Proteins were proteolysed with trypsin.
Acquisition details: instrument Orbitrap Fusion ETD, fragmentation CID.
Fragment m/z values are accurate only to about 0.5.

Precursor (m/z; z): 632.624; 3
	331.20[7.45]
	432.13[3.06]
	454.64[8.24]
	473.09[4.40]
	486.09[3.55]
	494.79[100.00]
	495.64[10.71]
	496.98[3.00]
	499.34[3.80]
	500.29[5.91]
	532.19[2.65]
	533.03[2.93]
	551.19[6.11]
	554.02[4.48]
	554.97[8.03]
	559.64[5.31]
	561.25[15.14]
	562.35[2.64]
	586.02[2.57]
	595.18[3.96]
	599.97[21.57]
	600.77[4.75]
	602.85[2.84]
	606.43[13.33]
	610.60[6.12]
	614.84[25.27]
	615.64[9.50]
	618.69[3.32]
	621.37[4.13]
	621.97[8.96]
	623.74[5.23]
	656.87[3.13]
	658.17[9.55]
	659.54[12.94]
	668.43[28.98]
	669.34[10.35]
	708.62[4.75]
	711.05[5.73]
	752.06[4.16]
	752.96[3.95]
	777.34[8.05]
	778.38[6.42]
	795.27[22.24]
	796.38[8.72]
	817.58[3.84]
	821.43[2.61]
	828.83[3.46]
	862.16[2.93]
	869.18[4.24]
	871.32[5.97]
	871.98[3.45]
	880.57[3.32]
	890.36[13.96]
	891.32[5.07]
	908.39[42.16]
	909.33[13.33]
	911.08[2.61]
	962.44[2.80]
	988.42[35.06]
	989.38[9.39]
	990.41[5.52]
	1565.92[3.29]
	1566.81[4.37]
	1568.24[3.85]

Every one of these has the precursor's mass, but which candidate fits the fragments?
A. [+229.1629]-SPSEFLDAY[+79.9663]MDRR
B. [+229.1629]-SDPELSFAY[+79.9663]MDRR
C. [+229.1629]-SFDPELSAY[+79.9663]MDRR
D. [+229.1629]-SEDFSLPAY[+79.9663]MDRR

Candidate D, [+229.1629]-SEDFSLPAY[+79.9663]MDRR. Matched b and y ions by option: 5 for A, 5 for B, 5 for C and 12 for D.

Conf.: 99%
Fragment matches: 494.79 y7^2, 908.39 b6, 988.42 y7, 668.43 y10^2, 795.27 b5, 561.25 b3, 890.36 b6-18, 909.33 b6 iso1, 989.38 y7 iso1, 796.38 b5 iso1, 454.64 b6^2, 777.34 b5-18, 331.20 y2, 551.19 y8^2, 562.35 b3 iso1